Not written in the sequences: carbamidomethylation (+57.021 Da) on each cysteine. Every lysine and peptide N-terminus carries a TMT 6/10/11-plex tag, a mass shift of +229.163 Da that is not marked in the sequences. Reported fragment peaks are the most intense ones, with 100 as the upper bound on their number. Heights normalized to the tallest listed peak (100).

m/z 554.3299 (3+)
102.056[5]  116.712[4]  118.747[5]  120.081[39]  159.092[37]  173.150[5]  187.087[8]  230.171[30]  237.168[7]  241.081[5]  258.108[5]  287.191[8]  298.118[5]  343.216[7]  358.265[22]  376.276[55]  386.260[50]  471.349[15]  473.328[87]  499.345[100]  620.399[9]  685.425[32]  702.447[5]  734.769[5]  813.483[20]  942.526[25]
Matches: {"GVLWQEVFPK": "near certain, 99%"}
Mods: only the fixed ones | Elemental formula: C75[13C]8H127N15[15N]2O18 | Calculated mass: 1659.9754 Da | Error: -4.5 ppm | Share of listed intensity explained: 92% | Bonds covered: 9 of 9 | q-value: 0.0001 | Protein match: Glycogen debranching enzyme isoform X2 (agla, A0AC58H2E3) | Measured neutral mass: 1659.968 Da
Assignments:
ion	m/z
b3	499.345
y2	473.328
y1	376.276
b2	386.260
imm. F	120.081
imm. W	159.092
b4	685.425
intact tag	230.171
b6	942.526
a2	358.265
b5	813.483
a3	471.349
y3	620.399
b1	287.191
y2++	237.168
imm. E	102.056
int. QE	258.108

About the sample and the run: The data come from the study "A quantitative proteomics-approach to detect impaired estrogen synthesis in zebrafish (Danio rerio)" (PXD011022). Taxonomy: Danio rerio. The sample: material: liver; time: 21 days exposure. Digestion was done with trypsin. Instrument of acquisition: Q Exactive.